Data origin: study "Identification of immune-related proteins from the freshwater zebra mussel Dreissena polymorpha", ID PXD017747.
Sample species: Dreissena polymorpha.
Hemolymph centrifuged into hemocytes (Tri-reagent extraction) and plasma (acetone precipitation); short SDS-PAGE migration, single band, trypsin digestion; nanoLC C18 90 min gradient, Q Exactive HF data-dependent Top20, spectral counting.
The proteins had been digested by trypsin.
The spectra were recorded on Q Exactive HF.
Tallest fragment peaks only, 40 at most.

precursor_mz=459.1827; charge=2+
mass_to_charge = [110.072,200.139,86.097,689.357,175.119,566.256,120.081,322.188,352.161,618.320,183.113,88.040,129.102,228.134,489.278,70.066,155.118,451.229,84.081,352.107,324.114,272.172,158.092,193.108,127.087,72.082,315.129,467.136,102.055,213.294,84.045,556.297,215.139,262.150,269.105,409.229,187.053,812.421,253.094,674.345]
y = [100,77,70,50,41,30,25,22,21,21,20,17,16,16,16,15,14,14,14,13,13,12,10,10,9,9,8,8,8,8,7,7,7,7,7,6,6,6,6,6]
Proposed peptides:
* C(pyrocam)AHDEFR - likely
What each peak is: 84.045 is imm. E-H2O | 88.040 is imm. D | 102.055 is imm. E | 110.072 is imm. H | 120.081 is imm. F | 158.092 is y1-NH3 | 175.119 is y1 | 187.053 is a2 | 322.188 is y2 | 324.114 is a3 | 352.107 is b3 | 352.161 is y5^2 | 451.229 is y3 | 467.136 is b4 | 566.256 is y4